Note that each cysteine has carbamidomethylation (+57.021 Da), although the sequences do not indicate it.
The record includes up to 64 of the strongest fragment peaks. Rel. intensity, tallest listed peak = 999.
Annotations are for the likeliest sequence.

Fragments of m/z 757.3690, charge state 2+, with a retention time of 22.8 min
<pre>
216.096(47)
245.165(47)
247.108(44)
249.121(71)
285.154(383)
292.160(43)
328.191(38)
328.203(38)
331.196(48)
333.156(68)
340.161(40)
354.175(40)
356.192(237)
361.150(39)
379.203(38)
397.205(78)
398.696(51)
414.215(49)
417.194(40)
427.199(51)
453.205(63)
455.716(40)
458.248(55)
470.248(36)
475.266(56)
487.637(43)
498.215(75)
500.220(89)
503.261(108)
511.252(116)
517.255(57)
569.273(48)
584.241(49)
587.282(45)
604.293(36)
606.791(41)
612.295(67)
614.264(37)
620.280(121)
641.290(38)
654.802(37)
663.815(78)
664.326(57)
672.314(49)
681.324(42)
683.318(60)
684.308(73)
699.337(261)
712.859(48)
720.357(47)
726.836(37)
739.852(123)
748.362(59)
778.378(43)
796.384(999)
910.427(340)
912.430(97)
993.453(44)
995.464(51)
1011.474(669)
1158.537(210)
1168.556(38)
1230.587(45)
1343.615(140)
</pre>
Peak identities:
397.205  y3 +SYK
511.252  y4 +N
612.295  y5 +T
699.337  y6 +S
796.384  y7 +P
398.696  y7 2+
910.427  y8 +N
455.716  y8 2+
1011.474  y9 +T
1158.537  y10 +F
1343.615  y12 +NA
672.314  y12 2+
285.154  b3 +AVN
356.192  b4 +A
503.261  b5 +F
379.203  y3-H2O
681.324  y6-H2O
778.378  y7-H2O
993.453  y9-H2O
587.282  b6-NH3
475.266  a5
748.362  prec-H2O 2+
216.096  internal-TN
249.121  internal-FT
333.156  internal-NAF
Putative IDs:
1. AVNAFTNPSTNSYK (high, 99%)
Formula: C66H100N18O23
Monoisotopic mass: 1512.7209 Da
Explained intensity: 67%
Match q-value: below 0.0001
From protein: Glutamine synthetase (glnA, Q57DC5)
Location: 308-321
Taxon: Brucella abortus
Precursor neutral mass: 1512.723 Da
Stretches of unproven order: A1-V2, S12-K14

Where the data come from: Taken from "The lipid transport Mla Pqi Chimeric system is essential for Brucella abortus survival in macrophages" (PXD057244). Source organism: Brucella abortus. Experimental condition: material: cell lysate; extract: Strep-tag affinity pull-down of MpcA (MagStrep XT beads). For digestion, trypsin was used. The instrument used was timsTOF Pro.